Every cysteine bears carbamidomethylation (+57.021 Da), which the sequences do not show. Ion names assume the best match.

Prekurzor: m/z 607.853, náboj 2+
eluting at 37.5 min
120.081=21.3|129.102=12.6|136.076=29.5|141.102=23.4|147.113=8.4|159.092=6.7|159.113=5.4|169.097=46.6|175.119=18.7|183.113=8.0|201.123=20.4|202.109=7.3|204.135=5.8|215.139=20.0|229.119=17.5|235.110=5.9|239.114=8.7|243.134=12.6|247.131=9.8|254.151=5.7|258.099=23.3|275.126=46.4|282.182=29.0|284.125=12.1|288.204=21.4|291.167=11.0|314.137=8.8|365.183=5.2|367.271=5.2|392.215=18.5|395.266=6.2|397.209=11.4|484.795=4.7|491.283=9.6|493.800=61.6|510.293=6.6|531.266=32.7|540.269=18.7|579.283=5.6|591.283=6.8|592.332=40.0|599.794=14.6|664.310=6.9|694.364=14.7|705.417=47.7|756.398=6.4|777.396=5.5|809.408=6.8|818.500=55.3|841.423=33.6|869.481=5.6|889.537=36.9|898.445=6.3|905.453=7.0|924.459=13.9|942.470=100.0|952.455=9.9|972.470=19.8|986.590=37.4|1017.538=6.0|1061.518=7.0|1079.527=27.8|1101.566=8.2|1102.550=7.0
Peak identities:
147.11,y1 +K
204.14,y2 +G
291.17,y3 +S
392.22,y4 +T
491.28,y5 +V
592.33,y6 +T
705.42,y7 +L
818.50,y8 +L
889.54,y9 +A
986.59,y10 +P
493.80,y10++
229.12,b2 +ID
397.21,b4 +PA
510.29,b5 +L
129.10,y1-H2O
484.80,y10-H2O++
201.12,a2
282.18,internal-PAL
284.13,internal-DPA
395.27,internal-PALL
Top hit: IDPALLTVTSGK - firm, 99%
Matched intensity: 39%
Bond coverage: 10 of 11
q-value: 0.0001
From protein: Natural cytotoxicity triggering receptor 3 ligand 1 (NCR3LG1, Q68D85)
Organism: Homo sapiens
Measured neutral mass: 1213.691 Da
Order not fixed by the main ion series: I1-D2

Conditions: This sample is of Homo sapiens origin. Proteins were cut into peptides with trypsin. Note that the data were acquired on Orbitrap Fusion Lumos with HCD fragmentation.